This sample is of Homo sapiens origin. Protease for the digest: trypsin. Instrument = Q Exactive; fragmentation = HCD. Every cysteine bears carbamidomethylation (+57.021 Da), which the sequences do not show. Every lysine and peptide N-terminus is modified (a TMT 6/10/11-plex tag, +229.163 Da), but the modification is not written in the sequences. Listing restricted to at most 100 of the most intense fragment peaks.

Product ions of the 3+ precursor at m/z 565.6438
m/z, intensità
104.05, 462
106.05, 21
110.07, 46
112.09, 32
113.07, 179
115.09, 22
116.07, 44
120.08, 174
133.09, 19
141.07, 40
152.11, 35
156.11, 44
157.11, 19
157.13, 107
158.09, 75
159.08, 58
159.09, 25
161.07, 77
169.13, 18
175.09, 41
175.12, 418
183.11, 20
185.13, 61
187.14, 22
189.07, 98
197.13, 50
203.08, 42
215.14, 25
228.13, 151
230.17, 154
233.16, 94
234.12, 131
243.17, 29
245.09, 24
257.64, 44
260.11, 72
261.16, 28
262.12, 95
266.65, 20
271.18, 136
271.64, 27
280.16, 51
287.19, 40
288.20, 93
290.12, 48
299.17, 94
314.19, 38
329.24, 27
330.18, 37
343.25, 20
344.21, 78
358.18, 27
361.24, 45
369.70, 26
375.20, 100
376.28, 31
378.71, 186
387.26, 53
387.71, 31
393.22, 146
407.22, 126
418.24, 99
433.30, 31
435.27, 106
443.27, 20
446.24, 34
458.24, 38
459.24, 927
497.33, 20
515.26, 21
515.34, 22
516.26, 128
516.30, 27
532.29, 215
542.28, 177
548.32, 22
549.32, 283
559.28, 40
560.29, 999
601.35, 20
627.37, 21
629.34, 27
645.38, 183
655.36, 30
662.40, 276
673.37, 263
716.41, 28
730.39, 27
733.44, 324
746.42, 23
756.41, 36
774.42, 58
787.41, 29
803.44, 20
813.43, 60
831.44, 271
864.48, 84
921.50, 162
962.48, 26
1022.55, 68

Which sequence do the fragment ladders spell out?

At charge 3+, a precursor m/z of 565.6438 gives a neutral mass of 1693.910 Da.

The y ladder begins at 19.018 (water plus a proton) and is read from the C-terminus:
y1 175.12: +156.10 = R
y2 288.20: +113.08 = L/I
y3 435.27: +147.07 = F
y4 549.32: +114.05 = N
y5 662.40: +113.08 = L/I
y6 733.44: +71.04 = A
y7 864.48: +131.04 = M
y8 921.50: +57.02 = G
y9 1022.55: +101.05 = T
Mass difference, last y ion to MH+: 672.37 = a gap of unknown composition

b ladder from the N-terminus, baseline proton = 1.007:
b1 287.19: +286.18 = G with the terminal +229.16
b2 344.21: +57.02 = G
b3 459.24: +115.03 = tentatively D
b4 560.29: +101.05 = T
b5 673.37: +113.08 = L/I
b6 774.42: +101.05 = T
b7 831.44: +57.02 = G
b8 962.48: +131.04 = M

That gives GG[115.03 Da]TLTGMALNFLR; these steps do not settle the rest. Read L as L or I.

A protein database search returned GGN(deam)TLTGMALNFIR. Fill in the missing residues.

Gap 115.03 -> N(deam) (115.027)
Its calculated mass is 1693.902 Da, and the precursor gives 1693.910.

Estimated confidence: 99%
Peak assignments: 175.12 -> y1, 288.20 -> y2, 435.27 -> y3, 549.32 -> y4, 662.40 -> y5, 733.44 -> y6, 864.48 -> y7, 921.50 -> y8, 1022.55 -> y9, 287.19 -> b1, 344.21 -> b2, 459.24 -> b3, 560.29 -> b4, 673.37 -> b5, 774.42 -> b6, 831.44 -> b7, 962.48 -> b8, 157.11 -> y1-H2O, 158.09 -> y1-NH3, 271.18 -> y2-NH3, 418.24 -> y3-NH3, 532.29 -> y4-NH3, 266.65 -> y4-NH3^2, 645.38 -> y5-NH3, 716.41 -> y6-NH3, 542.28 -> b4-H2O, 655.36 -> b5-H2O, 756.41 -> b6-H2O, 813.43 -> b7-H2O, 746.42 -> a6, 803.44 -> a7, 141.07 -> int(TG-H2O), 157.13 -> int(AL-CO), 159.08 -> int(TG), 161.07 -> int(GM-CO), 175.09 -> int(MA-CO), 185.13 -> int(AL), 187.14 -> int(TL-CO), 189.07 -> int(GM), 197.13 -> int(TL-H2O), 203.08 -> int(MA), 215.14 -> int(TL), 228.13 -> int(LN), 233.16 -> int(FI-CO), 234.12 -> int(NF-CO), 260.11 -> int(GMA), 261.16 -> int(FI), 262.12 -> int(NF), 290.12 -> int(TGM), 299.17 -> int(ALN), 375.20 -> int(LNF), 446.24 -> int(ALNF), 104.05 -> imm(M), 112.09 -> imm(R-NH3), 120.08 -> imm(F), 230.17 -> cleaved tag